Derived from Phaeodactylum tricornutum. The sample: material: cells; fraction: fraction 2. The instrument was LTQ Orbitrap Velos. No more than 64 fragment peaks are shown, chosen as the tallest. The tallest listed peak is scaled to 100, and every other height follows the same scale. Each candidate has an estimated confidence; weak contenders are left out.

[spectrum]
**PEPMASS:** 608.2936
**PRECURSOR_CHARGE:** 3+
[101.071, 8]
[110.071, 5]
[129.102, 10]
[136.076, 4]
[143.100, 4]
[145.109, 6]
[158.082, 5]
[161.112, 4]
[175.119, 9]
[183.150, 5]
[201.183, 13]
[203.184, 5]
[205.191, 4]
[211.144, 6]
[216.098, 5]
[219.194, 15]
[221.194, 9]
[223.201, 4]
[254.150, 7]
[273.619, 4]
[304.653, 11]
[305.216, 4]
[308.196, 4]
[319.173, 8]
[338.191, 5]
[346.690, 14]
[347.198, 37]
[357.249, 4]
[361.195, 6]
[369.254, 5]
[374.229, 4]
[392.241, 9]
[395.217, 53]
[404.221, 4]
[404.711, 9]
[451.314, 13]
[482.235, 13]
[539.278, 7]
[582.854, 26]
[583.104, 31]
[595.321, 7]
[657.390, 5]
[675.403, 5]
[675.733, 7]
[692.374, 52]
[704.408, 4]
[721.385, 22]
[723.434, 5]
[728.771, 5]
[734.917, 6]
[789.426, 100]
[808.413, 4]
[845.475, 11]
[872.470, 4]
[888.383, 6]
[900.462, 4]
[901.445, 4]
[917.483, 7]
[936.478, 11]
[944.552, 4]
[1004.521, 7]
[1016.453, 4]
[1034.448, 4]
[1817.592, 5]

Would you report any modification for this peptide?
Yes, it carries an iTRAQ 8-plex tag on the N-terminus, oxidation on M2 and phosphorylation on S3.

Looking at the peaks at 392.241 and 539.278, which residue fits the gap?
Difference 147.037, in line with methionine (M) with oxidation (residue mass 147.035).

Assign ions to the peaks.
Imm-Q	101.071
Imm-Y	136.076
y1+	175.119
int PL-CO	183.150
int PL	211.144
int SQ	216.098
intact tag	305.216
int PPL	308.196
y3+	319.173
y6++	346.690
b1+	392.241
y7++	395.217
y4+	482.235
b2+	539.278
y5+	595.321
y6+	692.374
b4-H3PO4+	721.385
y7+	789.426
b5-H3PO4+	808.413
b5-H2O+	888.383
y8-NH3+	900.462
y8+	917.483
b6-H3PO4+	936.478
y9+	1004.521
b6-H2O+	1016.453
b6+	1034.448

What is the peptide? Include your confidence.
1) [iTRAQ8plex]-SM[Oxidation]S[Phospho]LSQPPLYGSR [probable]